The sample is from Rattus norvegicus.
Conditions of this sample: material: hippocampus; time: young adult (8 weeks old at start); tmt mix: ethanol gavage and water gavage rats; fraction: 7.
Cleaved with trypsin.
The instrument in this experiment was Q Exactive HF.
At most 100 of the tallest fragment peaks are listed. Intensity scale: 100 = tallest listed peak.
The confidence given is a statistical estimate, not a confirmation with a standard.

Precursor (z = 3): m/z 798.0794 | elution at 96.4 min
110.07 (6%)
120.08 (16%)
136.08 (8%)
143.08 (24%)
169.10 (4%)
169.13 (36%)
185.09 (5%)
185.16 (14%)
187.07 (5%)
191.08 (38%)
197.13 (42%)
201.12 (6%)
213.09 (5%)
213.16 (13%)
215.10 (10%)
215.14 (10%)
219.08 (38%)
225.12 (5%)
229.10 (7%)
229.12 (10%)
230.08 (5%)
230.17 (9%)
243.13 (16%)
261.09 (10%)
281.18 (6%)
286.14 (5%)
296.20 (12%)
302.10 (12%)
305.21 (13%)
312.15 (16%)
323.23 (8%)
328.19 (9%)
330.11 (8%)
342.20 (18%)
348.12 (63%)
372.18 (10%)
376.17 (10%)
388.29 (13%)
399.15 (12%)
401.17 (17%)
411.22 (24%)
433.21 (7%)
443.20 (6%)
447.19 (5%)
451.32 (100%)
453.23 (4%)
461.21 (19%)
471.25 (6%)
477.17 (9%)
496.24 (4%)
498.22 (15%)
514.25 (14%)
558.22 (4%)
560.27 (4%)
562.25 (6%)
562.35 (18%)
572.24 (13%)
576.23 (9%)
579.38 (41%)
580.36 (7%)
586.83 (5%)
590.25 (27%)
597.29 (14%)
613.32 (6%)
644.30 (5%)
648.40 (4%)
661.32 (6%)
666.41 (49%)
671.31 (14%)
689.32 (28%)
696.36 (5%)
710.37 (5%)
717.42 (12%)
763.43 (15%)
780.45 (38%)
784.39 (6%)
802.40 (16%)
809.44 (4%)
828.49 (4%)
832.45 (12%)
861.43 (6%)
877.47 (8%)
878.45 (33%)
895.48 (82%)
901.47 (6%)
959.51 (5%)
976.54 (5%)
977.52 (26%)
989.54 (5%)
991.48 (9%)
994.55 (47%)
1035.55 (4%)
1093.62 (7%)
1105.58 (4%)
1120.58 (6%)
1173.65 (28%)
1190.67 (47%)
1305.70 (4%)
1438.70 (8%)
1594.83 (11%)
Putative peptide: SMEIEVLVDADPVVDNSQK[TMTpro]
Probability correct: 0.99
Alternative assignments: none in contention
Modifications: a TMTpro tag on K19
Monoisotopic mass: 2391.2164 Da
Mass error: -0.0 ppm
Bond coverage: 16 of 18
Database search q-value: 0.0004
Protein: Cytosolic acyl coenzyme A thioester hydrolase (Acot7, Q64559)
Taxon: Rattus norvegicus
Peak assignments:
- 451.32: y1
- 579.38: y2
- 666.41: y3
- 780.45: y4
- 895.48: y5
- 994.55: y6
- 1093.62: y7
- 1190.67: y8
- 1305.70: y9
- 219.08: b2
- 348.12: b3
- 461.21: b4
- 590.25: b5
- 689.32: b6
- 802.40: b7
- 901.47: b8
- 562.35: y2-NH3
- 648.40: y3-H2O
- 763.43: y4-NH3
- 877.47: y5-H2O
- 878.45: y5-NH3
- 976.54: y6-H2O
- 977.52: y6-NH3
- 1173.65: y8-NH3
- 586.83: y8-H2O(2+)
- 330.11: b3-H2O
- 443.20: b4-H2O
- 572.24: b5-H2O
- 671.31: b6-H2O
- 784.39: b7-H2O
- 191.08: a2
- 433.21: a4
- 562.25: a5
- 661.32: a6
- 169.13: int. PV-CO
- 185.09: int. DP-CO
- 185.16: int. VL-CO
- 187.07: int. DA
- 197.13: int. PV
- 201.12: int. EV-CO
- 213.09: int. DP
- 213.16: int. VL
- 215.10: int. VD
- 215.14: int. EI-CO
- 225.12: int. EI-H2O
- 229.12: int. EV
- 230.08: int. DN
- 243.13: int. EI
- 261.09: int. ME
- 286.14: int. VDA
- 296.20: int. PVV
- 302.10: int. DAD
- 312.15: int. DPV
- 328.19: int. LVD
- 342.20: int. IEV
- 372.18: int. EIE
- 399.15: int. DADP
- 401.17: int. VDAD
- 411.22: int. DPVV
- 471.25: int. EIEV
- 305.21: whole tag